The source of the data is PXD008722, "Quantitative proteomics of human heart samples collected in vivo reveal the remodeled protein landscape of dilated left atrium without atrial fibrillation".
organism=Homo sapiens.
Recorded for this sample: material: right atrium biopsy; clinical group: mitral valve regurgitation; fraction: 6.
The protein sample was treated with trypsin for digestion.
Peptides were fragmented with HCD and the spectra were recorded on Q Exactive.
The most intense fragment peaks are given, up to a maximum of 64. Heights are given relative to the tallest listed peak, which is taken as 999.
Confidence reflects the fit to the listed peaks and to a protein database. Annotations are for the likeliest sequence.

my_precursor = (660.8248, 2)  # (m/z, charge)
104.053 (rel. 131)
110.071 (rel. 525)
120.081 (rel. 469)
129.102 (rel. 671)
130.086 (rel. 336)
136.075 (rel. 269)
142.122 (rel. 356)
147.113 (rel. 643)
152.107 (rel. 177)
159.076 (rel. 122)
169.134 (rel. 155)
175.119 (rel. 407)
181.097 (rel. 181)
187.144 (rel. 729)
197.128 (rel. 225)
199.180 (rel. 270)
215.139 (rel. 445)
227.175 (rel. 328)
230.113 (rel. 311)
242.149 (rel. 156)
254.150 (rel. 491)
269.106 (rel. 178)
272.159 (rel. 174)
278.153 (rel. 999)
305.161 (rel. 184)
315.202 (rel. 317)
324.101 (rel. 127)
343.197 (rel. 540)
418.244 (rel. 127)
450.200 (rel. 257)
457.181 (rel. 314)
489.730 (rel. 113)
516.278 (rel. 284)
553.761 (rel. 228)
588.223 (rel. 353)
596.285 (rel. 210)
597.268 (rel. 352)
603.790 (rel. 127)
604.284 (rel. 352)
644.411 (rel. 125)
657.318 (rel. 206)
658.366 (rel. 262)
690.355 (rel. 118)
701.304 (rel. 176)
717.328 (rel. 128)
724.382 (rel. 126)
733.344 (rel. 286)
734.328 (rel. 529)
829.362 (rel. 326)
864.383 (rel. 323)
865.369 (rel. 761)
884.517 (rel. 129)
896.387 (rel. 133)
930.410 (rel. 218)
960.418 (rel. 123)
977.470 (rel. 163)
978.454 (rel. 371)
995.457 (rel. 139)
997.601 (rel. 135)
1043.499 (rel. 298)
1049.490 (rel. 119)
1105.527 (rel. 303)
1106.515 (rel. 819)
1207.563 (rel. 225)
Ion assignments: y(1) +K = 147.113; y(2) +M = 278.153; y(4) +GN(deam) = 450.200; y(5) +F = 597.268; y(6) +H = 734.328; y(7) +M = 865.369; y(8) +I = 978.454; y(8)(2+) = 489.730; y(9) +A = 1049.490; y(10) +G = 1106.515; y(10)(2+) = 553.761; y(11) +T = 1207.563; y(11)(2+) = 604.284; b(2) +LT = 215.139; b(3) +G = 272.159; b(4) +A = 343.197; b(7) +IMH = 724.382; b(10) +FGN(deam) = 1043.499; y(1)-H2O = 129.102; y(1)-NH3 = 130.086; b(2)-H2O = 197.128; b(3)-H2O = 254.150; a(2) = 187.144; a(4) = 315.202; TG internal = 159.076; TGA internal = 230.113; GAI internal = 242.149; MH internal = 269.106; HFGN(deam) internal = 457.181; M immonium = 104.053; H immonium = 110.071; F immonium = 120.081
Peptide: LTGAIMHFGN(deam)MK
Confidence in the match: 0.98
Modified residues: deamidation on N10
Formula: C58H93N15O16S2
Precursor mass error: -1.2 ppm
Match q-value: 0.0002
Neutral mass: 1319.635 Da
Order not shown by the fragments: G9-N10